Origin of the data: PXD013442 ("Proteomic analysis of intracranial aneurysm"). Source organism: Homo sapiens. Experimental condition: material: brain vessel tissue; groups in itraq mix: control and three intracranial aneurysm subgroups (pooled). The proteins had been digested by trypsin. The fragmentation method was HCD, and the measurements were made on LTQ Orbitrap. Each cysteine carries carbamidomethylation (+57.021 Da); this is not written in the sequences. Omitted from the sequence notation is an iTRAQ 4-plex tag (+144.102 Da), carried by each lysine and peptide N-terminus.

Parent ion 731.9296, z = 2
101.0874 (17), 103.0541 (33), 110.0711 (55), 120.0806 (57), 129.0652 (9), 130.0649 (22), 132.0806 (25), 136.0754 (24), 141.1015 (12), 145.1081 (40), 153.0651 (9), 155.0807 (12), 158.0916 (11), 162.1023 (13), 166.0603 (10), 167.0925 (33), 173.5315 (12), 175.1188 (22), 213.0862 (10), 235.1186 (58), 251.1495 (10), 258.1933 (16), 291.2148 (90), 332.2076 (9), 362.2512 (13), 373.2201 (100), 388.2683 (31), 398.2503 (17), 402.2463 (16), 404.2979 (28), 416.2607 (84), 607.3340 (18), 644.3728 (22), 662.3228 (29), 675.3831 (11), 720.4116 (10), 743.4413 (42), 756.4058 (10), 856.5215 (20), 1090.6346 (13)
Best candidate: LDPHLVLDQLR [firm]
PTMs: only the fixed ones
Elemental formula: C63[13C]3H111N18[15N]O18
Precursor error: +1.4 ppm
Bond coverage: 7 of 10
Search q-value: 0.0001
Observed mass: 1461.845 Da
Residues the ladder does not order: P3-H4, L7-D8, Q9-L10
Peak assignments: 110.0711 immonium H, 145.1081 tag ion, 158.0916 y1-NH3, 175.1188 y1, 258.1933 b1, 373.2201 b2, 398.2503 y3-H2O, 416.2607 y3, 607.3340 b4, 644.3728 y5, 675.3831 PHLVLD internal, 720.4116 b5, 743.4413 y6, 856.5215 y7, 1090.6346 y9